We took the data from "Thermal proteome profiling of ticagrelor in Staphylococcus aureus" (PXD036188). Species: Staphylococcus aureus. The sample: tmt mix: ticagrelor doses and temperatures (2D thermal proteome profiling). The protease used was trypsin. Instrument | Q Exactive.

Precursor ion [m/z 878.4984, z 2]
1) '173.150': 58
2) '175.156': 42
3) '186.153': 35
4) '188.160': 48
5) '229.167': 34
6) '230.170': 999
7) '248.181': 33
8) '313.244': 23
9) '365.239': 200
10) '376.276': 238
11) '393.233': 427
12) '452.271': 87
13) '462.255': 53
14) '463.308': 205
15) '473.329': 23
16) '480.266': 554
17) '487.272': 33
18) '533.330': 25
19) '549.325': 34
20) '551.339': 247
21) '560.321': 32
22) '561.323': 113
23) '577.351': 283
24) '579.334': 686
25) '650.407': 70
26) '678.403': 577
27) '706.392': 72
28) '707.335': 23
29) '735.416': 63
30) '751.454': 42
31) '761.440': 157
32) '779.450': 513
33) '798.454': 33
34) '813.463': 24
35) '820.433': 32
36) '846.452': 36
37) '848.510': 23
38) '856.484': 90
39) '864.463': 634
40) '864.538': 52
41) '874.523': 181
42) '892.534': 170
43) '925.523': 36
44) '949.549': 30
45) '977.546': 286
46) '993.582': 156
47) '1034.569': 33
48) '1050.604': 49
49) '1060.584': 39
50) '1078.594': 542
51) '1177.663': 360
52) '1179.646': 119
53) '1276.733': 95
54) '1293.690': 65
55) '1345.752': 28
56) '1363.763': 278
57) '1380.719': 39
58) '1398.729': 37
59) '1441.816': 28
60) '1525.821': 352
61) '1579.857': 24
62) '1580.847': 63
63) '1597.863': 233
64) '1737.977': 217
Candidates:
#1 (tmt)-YSVVTITGENSK(tmt) (99%)
Molecular formula: C72[13C]8H132N16[15N]2O25
Calculated monoisotopic mass: 1754.9820 Da
Mass error: +0.1 ppm
Share of listed intensity explained: 83%
Measured neutral mass: 1754.982 Da
Ion assignments: intact tag at 230.170 | a1 at 365.239 | y1 at 376.276 | b1 at 393.233 | a2 at 452.271 | b2-H2O at 462.255 | y2 at 463.308 | b2 at 480.266 | a3 at 551.339 | y3-NH3 at 560.321 | b3-H2O at 561.323 | y3 at 577.351 | b3 at 579.334 | a4 at 650.407 | b4 at 678.403 | y4 at 706.392 | a5 at 751.454 | b5-H2O at 761.440 | b5 at 779.450 | y6-H2O at 846.452 | y6 at 864.463 | a6 at 864.538 | b6-H2O at 874.523 | b6 at 892.534 | y7 at 977.546 | b7 at 993.582 | b8 at 1050.604 | y8-H2O at 1060.584 | y8 at 1078.594 | y9 at 1177.663 | b9 at 1179.646 | y10 at 1276.733 | b10 at 1293.690 | y11-H2O at 1345.752 | y11 at 1363.763 | b11 at 1380.719